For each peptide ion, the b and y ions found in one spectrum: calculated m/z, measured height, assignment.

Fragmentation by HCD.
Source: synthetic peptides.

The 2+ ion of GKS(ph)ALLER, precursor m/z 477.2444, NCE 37
175.1190 67 y1
186.1237 95 b2
269.1252 10 b5++
304.1616 17 y2
353.1221 2 b3
417.2456 39 y3
448.7337 2 y7++
530.3297 40 y4
601.3668 100 y5
768.3652 6 y6

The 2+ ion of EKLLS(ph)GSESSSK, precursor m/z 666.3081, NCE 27
147.1128 31 y1
234.1448 26 y2
258.1448 47 b2
321.1768 17 y3
371.2289 100 b3
408.2089 40 y4
484.3130 38 b4
537.2515 17 y5
537.7394 9 y10++
601.7869 30 y11++
624.2835 17 y6
681.3050 87 y7
848.3033 89 y8
961.3874 35 y9
1074.4714 75 y10

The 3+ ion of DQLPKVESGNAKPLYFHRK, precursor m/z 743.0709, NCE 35
147.1128 13 y1
244.0928 100 b2
303.2139 5 y2
357.1768 6 b3
375.7059 2 y5++
440.2728 8 y3
454.2296 5 b4
480.7743 15 y7++
544.8218 3 y8++
587.3412 11 y4
681.3930 4 b6
709.3886 3 y12++
750.4045 16 y5
773.9099 6 y13++
810.4356 4 b7
823.4441 11 y14++
863.4886 11 y6
887.4916 6 y15++
894.4700 5 b16++
897.4677 2 b8
936.0179 21 y16++
960.5414 84 y7
1088.6364 4 y8
1139.5691 4 b11

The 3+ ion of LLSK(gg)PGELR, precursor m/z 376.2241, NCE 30
175.1190 7 y1
227.1754 6 b2
286.1635 9 y5++
288.2030 14 y2
407.2325 3 y6++
417.2456 3 y3
450.7485 2 y7++
474.2671 15 y4
507.2906 2 y8++
571.3198 100 y5
813.4577 1 y6
900.4897 2 y7

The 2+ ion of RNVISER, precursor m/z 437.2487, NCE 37
175.1190 100 y1
304.1616 6 y2
370.2197 20 b3
391.1936 8 y3
483.3038 25 b4
504.2776 14 y4
570.3358 13 b5
603.3461 16 y5
699.3784 17 b6
717.3890 36 y6

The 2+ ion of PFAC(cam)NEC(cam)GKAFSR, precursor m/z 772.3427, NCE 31
175.1190 19 y1
245.1284 71 b2
262.1510 17 y2
316.1656 44 b3
333.1901 4 y6++
409.2194 21 y3
476.1962 14 b4
480.2565 40 y4
534.7482 4 y9++
590.2391 4 b5
608.3515 4 y5
614.7635 26 y10++
650.2820 90 y11++
665.3729 37 y6
719.2817 14 b6
723.8163 82 y12++
825.4036 58 y7
954.4462 37 y8
1068.4891 60 y9
1135.4659 5 b10
1228.5198 64 y10
1282.5343 16 b11
1299.5569 100 y11
1446.6252 25 y12

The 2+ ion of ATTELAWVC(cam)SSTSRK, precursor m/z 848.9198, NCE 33
147.1128 12 y1
173.0921 13 b2
403.1823 28 b4
516.2664 13 b5
587.3035 14 b6
647.8323 11 y11++
665.3577 17 y6
825.3883 93 y7
924.4567 77 y8
1110.5360 100 y9
1181.5731 95 y10
1294.6572 17 y11
1423.6998 14 y12
1524.7476 10 y13

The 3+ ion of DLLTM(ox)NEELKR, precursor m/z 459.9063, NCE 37
175.1190 61 y1
208.6526 2 y3++
229.1183 46 b2
303.2139 18 y2
337.6952 1 y5++
342.2024 1 b3
394.7167 12 y6++
416.2980 29 y3
468.2344 21 y7++
518.7582 30 y8++
545.3406 42 y4
575.3002 5 y9++
674.3832 34 y5
788.4261 100 y6
935.4615 13 y7
1036.5092 3 y8

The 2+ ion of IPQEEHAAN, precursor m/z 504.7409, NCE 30
133.0608 19 y1
204.0979 8 y2
211.1441 3 b2
367.6770 7 b6++
403.1956 12 b7++
412.1939 3 y4
438.7141 13 b8++
448.1989 100 y8++
670.2791 6 y6
734.3468 4 b6
798.3376 8 y7
805.3839 3 b7
895.3904 13 y8

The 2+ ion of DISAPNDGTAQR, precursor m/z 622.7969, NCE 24
175.1190 2 y1
229.1183 26 b2
303.1775 1 y2
316.1503 12 b3
324.1590 1 y6++
374.2146 2 y3
387.1874 6 b4
429.7068 68 y8++
465.2254 15 y9++
508.7414 12 y10++
532.2838 6 y5
647.3107 2 y6
761.3536 4 y7
858.4064 100 y8
929.4435 10 y9
1016.4756 32 y10

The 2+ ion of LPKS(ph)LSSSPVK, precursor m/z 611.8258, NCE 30
147.1128 15 y1
211.1441 9 b2
246.1812 2 y2
339.2391 11 b3
343.2340 11 y3
430.2660 4 y4
506.7574 13 y9++
517.2980 8 y5
555.2838 100 y10++
604.3301 12 y6
706.3535 2 b6
717.4141 10 y7
880.4176 3 b8
884.4125 12 y8
1012.5074 7 y9
1076.5387 6 b10
1109.5602 4 y10

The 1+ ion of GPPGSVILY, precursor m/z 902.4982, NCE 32
155.0815 56 b2
182.0812 4 y1
252.1343 50 b3
295.1652 15 y2
309.1557 31 b4
396.1878 45 b5
495.2562 100 b6
608.3402 99 b7
721.4243 38 b8
748.4240 14 y7
845.4767 22 y8

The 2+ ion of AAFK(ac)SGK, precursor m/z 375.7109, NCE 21
143.0815 35 b2
147.1128 3 y1
204.1343 3 y2
290.1499 2 b3
291.1663 14 y3
304.6738 48 y5++
340.1923 15 y6++
460.2554 2 b4
461.2718 22 y4
608.3402 100 y5
679.3774 23 y6

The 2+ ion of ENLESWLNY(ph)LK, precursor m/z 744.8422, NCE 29
147.1128 5 y1
244.0928 42 b2
260.1969 8 y2
357.1768 16 b3
458.7201 2 y6++
486.2195 5 b4
503.2265 14 y3
573.2515 2 b5
617.2695 44 y4
623.2994 3 y9++
730.3535 54 y5
916.4329 45 y6
1003.4648 100 y7
1132.5074 31 y8
1245.5916 23 y9